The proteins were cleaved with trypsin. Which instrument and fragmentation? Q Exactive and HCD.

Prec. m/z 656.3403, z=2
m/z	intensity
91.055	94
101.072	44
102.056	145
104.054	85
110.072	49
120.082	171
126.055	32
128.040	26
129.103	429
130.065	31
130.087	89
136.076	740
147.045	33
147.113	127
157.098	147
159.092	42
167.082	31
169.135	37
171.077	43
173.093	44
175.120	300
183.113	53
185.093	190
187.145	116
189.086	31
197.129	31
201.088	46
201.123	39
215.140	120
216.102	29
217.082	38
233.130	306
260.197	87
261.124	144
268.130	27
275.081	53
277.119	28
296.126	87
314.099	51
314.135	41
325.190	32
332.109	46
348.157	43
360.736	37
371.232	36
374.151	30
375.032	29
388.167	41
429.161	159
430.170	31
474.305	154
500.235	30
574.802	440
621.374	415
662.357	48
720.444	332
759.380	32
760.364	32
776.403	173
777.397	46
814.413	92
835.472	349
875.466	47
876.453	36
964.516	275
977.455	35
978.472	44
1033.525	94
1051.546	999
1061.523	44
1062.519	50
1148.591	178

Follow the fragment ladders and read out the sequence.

For precursor m/z 656.3403 and charge 2+: neutral mass 1310.666 Da.

From a start of water plus a proton (19.018), the y ions read from the C-terminal end:
y1 175.120: +156.102 = R
y(n) 474.305: +299.185 = an unassigned stretch
y(n) 621.374: +147.069 = F
y(n) 720.444: +99.070 = V
y(n) 835.472: +115.028 = D
y(n) 964.516: +129.044 = E
y(n) 1051.546: +87.030 = S
y(n) 1148.591: +97.045 = P
From: last y ion; to: whole peptide (MH+); difference: 163.08 = Y

b series, reading in from the N-terminus, initial value a proton (1.007):
b2 261.124: +260.117 = possibly L/I + M(+15.99), or P + Y (order not shown)
b3 348.157: +87.033 = S

Sequence with mass gaps: YPSEDVF[299.185]R.

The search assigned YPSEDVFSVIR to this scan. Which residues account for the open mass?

SVI weighs 299.185, for the gap of 299.185.
Calculated mass 1310.651 Da; observed 1310.666 Da.

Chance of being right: 99%
Peak assignments: [(102.056, "imm(E)"), (120.082, "imm(F)"), (136.076, "imm(Y)"), (157.098, "internal PS-CO"), (167.082, "internal PS-H2O"), (175.120, "y1"), (185.093, "internal PS"), (189.086, "internal SE-CO"), (217.082, "internal SE"), (233.130, "a2"), (261.124, "b2"), (296.126, "internal PSE-H2O"), (314.099, "internal SED-H2O"), (314.135, "internal PSE"), (332.109, "internal SED"), (348.157, "b3"), (429.161, "internal PSED"), (474.305, "y4"), (574.802, "y10^2"), (621.374, "y5"), (720.444, "y6"), (835.472, "y7"), (964.516, "y8"), (1051.546, "y9"), (1148.591, "y10")]